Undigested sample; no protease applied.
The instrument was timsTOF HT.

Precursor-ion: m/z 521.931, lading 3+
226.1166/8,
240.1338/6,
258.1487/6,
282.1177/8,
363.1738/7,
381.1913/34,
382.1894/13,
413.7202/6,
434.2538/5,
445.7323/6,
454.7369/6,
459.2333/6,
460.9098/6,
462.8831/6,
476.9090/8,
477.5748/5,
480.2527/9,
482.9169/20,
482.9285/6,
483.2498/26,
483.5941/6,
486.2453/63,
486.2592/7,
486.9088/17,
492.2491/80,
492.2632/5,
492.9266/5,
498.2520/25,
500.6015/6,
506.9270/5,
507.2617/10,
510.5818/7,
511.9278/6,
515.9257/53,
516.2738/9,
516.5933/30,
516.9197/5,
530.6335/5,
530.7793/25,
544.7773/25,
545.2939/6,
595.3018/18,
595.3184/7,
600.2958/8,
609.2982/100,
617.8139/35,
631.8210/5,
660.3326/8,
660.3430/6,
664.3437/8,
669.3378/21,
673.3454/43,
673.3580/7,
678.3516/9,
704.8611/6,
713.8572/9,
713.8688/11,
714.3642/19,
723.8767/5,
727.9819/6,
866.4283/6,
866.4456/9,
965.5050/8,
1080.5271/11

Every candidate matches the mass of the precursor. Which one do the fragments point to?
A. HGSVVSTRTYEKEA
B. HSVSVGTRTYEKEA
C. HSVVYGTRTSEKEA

A, sequence HGSVVSTRTYEKEA. Matched b and y ions stand at 7 for A, 4 for B and 4 for C.

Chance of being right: 99%
Matched peaks:
609.30 → b11^2
515.93 → precursor-18^3
673.35 → b12^2
381.19 → b4
544.78 → b10^2
713.86 → y13^2
480.25 → b5
600.30 → b11-18^2
282.12 → b3
664.34 → b12-18^2
363.17 → b4-18
704.86 → y13-18^2
454.74 → b9-17^2